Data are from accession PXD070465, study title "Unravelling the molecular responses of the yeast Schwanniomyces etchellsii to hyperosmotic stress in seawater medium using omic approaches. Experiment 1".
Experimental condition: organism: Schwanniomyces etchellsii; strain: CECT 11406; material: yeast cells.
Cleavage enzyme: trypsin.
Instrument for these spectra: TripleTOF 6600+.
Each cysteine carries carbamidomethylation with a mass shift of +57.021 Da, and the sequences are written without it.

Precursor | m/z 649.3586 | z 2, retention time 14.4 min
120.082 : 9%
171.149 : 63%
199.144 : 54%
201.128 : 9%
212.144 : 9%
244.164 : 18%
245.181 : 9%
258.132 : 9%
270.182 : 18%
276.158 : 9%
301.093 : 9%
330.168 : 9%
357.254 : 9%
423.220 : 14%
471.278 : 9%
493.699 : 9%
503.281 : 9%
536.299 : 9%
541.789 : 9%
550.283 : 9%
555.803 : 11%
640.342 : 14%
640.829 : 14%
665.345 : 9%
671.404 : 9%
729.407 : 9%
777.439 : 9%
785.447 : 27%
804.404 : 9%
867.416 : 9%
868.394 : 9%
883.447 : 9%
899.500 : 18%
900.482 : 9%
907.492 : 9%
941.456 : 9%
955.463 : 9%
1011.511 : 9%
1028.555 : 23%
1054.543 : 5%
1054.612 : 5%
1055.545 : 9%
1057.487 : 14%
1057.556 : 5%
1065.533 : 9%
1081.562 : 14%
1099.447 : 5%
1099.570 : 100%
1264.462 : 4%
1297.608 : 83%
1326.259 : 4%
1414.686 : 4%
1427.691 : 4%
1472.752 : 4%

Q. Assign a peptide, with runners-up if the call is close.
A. VVAENNSINLPK
Estimated confidence: secure
Runners-up: none

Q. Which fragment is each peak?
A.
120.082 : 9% n/a
171.149 : 63% a2
199.144 : 54% b2
201.128 : 9% n/a
212.144 : 9% n/a
244.164 : 18% y2
245.181 : 9% n/a
258.132 : 9% n/a
270.182 : 18% b3
276.158 : 9% n/a
301.093 : 9% n/a
330.168 : 9% n/a
357.254 : 9% y3
423.220 : 14% n/a
471.278 : 9% n/a
493.699 : 9% n/a
503.281 : 9% n/a
536.299 : 9% n/a
541.789 : 9% n/a
550.283 : 9% y10++
555.803 : 11% n/a
640.342 : 14% precursor-H2O++
640.829 : 14% n/a
665.345 : 9% n/a
671.404 : 9% y6
729.407 : 9% n/a
777.439 : 9% n/a
785.447 : 27% y7
804.404 : 9% n/a
867.416 : 9% n/a
868.394 : 9% n/a
883.447 : 9% n/a
899.500 : 18% y8
900.482 : 9% n/a
907.492 : 9% n/a
941.456 : 9% b9
955.463 : 9% n/a
1011.511 : 9% y9-NH3
1028.555 : 23% y9
1054.543 : 5% b10
1054.612 : 5% n/a
1055.545 : 9% n/a
1057.487 : 14% n/a
1057.556 : 5% n/a
1065.533 : 9% n/a
1081.562 : 14% y10-H2O
1099.447 : 5% n/a
1099.570 : 100% y10
1264.462 : 4% n/a
1297.608 : 83% n/a
1326.259 : 4% n/a
1414.686 : 4% n/a
1427.691 : 4% n/a
1472.752 : 4% n/a

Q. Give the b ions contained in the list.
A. b2, b3, b9 and b10.

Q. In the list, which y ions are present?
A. y2, y3, y6, y7, y8, y9 and y10.

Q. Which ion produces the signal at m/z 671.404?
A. That peak, m/z 671.404, is y6: the last 6 residues (SINLPK), charge 1+.